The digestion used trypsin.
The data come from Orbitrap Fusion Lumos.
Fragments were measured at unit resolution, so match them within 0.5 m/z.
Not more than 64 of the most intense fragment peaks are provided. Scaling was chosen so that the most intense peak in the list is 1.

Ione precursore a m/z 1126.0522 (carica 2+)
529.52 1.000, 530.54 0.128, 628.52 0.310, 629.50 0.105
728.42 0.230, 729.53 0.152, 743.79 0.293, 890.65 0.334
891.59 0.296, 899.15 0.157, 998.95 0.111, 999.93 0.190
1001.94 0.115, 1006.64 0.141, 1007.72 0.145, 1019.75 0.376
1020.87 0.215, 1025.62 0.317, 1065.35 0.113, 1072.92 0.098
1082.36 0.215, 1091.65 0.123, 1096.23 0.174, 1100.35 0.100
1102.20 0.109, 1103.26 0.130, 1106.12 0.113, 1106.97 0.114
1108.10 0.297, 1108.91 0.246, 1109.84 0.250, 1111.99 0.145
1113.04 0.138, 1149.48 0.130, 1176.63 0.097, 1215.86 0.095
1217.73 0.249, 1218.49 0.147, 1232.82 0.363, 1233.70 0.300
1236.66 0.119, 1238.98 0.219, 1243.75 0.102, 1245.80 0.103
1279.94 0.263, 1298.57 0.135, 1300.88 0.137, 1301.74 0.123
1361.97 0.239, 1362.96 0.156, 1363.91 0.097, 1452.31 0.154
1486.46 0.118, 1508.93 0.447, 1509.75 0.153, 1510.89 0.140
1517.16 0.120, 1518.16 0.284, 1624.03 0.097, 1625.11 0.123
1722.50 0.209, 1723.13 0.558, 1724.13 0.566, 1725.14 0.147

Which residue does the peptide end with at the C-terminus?
R = arginine.

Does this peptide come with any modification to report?
Yes. What should be reported: cyclisation to pyroglutamate on the N-terminus.

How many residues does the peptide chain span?
Peptide length = 20 residues.

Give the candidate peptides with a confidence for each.
[Gln->pyro-Glu]-QAAPYDVYDLLEFDVPVGTR
Est. probability: 0.99

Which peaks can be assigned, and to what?
y_5 529.52
y_5 iso1 530.54
y_6 628.52
b_6 629.50
b_7 728.42
y_8 890.65
b_8 891.59
y_17++ 999.93
b_9 1006.64
y_9 1019.75
y_9 iso1 1020.87
b_11-NH3 1215.86
b_11 1232.82
b_11 iso1 1233.70
y_11 1245.80
b_12 1361.97
b_12 iso1 1362.96
b_13 1508.93
b_13 iso1 1509.75
b_14 1624.03
b_15 1723.13
b_15 iso1 1724.13

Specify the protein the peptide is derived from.
NADH dehydrogenase [ubiquinone] iron-sulfur protein 2 (nad7, F2YI96), residues 238 to 257.

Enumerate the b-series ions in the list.
b6, b7, b8, b9, b11, b12, b13, b14 and b15.

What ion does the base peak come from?
At m/z 529.52 the ion is y_5, which denotes the last 5 residues (PVGTR), charge 1+.